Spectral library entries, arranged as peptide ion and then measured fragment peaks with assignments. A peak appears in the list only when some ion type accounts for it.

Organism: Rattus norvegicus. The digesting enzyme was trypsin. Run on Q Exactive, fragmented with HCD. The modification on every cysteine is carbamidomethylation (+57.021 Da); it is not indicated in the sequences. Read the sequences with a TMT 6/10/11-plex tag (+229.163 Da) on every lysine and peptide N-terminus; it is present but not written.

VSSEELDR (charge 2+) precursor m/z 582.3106
[102.055, 20] (imm(E))
[112.087, 5] (imm(R-NH3))
[158.092, 17] (y1-NH3)
[175.119, 100] (y1)
[230.170, 48] (whole tag)
[273.119, 13] (y2-NH3)
[301.243, 17] (a1)
[329.238, 19] (b1)
[403.229, 13] (y3)
[416.268, 11] (b2)
[503.301, 5] (b3)
[532.272, 12] (y4)
[573.303, 15] (prec-H2O^2)
[604.350, 4] (a4)
[632.344, 25] (b4)
[733.391, 17] (a5)
[748.345, 5] (y6)
[761.386, 67] (b5)
[835.378, 32] (y7)
[874.468, 15] (b6)
[989.501, 34] (b7)
Confidence in the match: 99%

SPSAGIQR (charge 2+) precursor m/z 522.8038
[101.071, 7] (imm(Q))
[112.087, 4] (imm(R-NH3))
[158.092, 11] (y1-NH3)
[175.119, 67] (y1)
[230.170, 93] (whole tag)
[286.150, 22] (y2-NH3)
[289.207, 30] (a1)
[303.177, 11] (y2)
[317.202, 48] (b1)
[473.284, 4] (y4)
[483.274, 4] (b3-H2O)
[501.285, 7] (b3)
[513.796, 13] (prec-H2O^2)
[544.326, 7] (y5)
[572.322, 13] (b4)
[629.345, 100] (b5)
[631.353, 4] (y6)
[710.390, 5] (y7-H2O)
[711.375, 6] (y7-NH3)
[714.432, 26] (a6)
[728.404, 81] (y7)
[742.428, 42] (b6)
[870.480, 14] (b7)
Confidence in the match: 99%

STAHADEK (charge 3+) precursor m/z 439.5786
[110.072, 100] (imm(H))
[209.103, 4] (internal AH)
[230.170, 23] (whole tag)
[313.676, 20] (b4^2)
[317.202, 2] (b1)
[376.276, 16] (y1)
[390.255, 2] (a2)
[400.238, 2] (b2-H2O)
[406.709, 11] (b6^2)
[418.249, 20] (b2)
[461.291, 14] (a3)
[471.275, 6] (b3-H2O)
[487.306, 2] (y2-H2O)
[489.287, 60] (b3)
[505.318, 23] (y2)
[598.349, 1] (a4)
[620.345, 20] (y3)
[626.345, 2] (b4)
[691.382, 16] (y4)
Confidence in the match: 99%